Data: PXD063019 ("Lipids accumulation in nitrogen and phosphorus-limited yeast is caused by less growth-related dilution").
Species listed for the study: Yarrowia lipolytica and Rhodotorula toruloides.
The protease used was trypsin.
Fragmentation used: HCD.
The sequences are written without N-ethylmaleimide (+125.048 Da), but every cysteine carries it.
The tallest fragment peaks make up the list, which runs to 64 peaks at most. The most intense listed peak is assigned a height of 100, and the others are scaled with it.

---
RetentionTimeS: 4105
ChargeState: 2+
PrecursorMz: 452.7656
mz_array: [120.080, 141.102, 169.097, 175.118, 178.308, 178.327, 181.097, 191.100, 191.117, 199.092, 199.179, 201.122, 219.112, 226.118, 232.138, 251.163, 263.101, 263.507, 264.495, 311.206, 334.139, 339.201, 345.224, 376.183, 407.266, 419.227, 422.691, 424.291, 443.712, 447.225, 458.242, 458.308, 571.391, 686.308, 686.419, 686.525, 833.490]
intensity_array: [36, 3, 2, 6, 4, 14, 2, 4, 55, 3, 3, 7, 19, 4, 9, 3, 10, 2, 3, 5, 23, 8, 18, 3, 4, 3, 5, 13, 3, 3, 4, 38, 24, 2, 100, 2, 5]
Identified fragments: 175.118 = y1+ +R, 232.138 = y2+ +G, 345.224 = y3+ +I, 458.308 = y4+ +L, 571.391 = y5+ +I, 686.419 = y6+ +D, 833.490 = y7+ +F, 219.112 = b2+ +AF, 334.139 = b3+ +D, 447.225 = b4+ +I, 191.117 = a2+, 419.227 = a4+, 263.101 = internal-FD, 376.183 = internal-FDI, 120.080 = immonium F
Proposed sequence: AFDILIGR - 0.99
Error: -1.3 ppm | Matched intensity: 78% | Neutral mass: 903.517 Da | Stretches of unproven order: none